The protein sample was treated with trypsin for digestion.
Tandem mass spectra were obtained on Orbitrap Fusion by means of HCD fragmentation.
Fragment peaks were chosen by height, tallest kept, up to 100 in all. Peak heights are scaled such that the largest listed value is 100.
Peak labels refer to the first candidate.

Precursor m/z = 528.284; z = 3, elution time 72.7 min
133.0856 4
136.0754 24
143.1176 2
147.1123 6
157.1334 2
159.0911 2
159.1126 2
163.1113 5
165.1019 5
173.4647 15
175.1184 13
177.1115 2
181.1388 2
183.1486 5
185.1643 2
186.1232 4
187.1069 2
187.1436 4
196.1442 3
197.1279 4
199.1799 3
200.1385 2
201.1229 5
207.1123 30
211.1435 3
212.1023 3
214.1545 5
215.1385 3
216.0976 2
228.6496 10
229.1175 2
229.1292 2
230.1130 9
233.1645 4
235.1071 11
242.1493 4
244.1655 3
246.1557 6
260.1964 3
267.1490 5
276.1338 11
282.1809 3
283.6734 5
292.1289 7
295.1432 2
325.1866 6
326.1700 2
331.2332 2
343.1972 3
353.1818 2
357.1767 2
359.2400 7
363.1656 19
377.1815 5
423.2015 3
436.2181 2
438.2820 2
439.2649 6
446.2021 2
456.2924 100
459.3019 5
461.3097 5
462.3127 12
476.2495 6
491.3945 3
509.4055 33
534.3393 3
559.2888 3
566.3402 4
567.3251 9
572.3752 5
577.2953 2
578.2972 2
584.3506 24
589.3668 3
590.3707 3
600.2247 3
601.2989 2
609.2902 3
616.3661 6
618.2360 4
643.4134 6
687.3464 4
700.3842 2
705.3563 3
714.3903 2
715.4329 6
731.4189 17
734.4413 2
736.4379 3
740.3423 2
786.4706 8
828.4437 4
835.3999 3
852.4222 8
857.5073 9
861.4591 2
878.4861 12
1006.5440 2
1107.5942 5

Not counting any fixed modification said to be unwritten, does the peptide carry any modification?
The answer is no.

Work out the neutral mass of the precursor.
1581.830 Da, from (m/z − 1.00728) × 3.

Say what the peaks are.
y1 175.1184, y2 246.1557, y3 359.2400, y4 456.2924, y4²⁺ 228.6496, y5 584.3506, y6 731.4189, y7 878.4861, y8 1006.5440, y9 1107.5942, b2 235.1071, b3 363.1656, b4 476.2495, b5 577.2953, b6 705.3563, b7 852.4222, y2-NH3 229.1292, y4-H2O 438.2820, y4-NH3 439.2649, y5-NH3 567.3251, y6-NH3 714.3903, y7-NH3 861.4591, b5-H2O 559.2888, b6-H2O 687.3464, b7-NH3 835.3999, a2 207.1123, int(PL-CO) 183.1486, int(IT-CO) 187.1436, int(IT-H2O) 197.1279, int(PL) 211.1435, int(TQ-H2O) 212.1023, int(QI-CO) 214.1545, int(IT) 215.1385, int(TQ) 230.1130, int(QI) 242.1493, int(FF-CO) 267.1490, int(QF) 276.1338, int(PLA) 282.1809, int(YQ) 292.1289, int(FF) 295.1432, int(QIT-H2O) 325.1866, int(QIT) 343.1972, int(TQF) 377.1815, int(QFF) 423.2015, Imm-Y 136.0754

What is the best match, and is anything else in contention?
AYQITQFFQPLAR
Conf.: 99%

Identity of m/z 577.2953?
The signal at m/z 577.2953 corresponds to b5, namely the first 5 residues (AYQIT), charge 1+.

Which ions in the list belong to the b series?
b2, b3, b4, b5, b6 and b7.

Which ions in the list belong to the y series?
y1, y2, y3, y4, y5, y6, y7, y8 and y9.

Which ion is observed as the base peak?
m/z 456.2924: y4, the last 4 residues (PLAR), charge 1+.